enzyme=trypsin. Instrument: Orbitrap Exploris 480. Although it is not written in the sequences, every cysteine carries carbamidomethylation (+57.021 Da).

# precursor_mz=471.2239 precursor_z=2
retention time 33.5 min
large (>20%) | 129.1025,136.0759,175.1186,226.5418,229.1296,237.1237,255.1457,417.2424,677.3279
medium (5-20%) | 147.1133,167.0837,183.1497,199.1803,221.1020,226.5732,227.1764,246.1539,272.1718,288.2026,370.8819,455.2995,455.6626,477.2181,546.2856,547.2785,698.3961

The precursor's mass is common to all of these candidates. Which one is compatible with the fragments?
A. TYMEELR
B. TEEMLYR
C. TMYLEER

A, which is TYMEELR.

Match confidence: near certain
Interpreted peaks:
imm(Y): 136.0759
y1: 175.1186
a2: 237.1237
y2: 288.2026
y3: 417.2424
y4: 546.2856
y5: 677.3279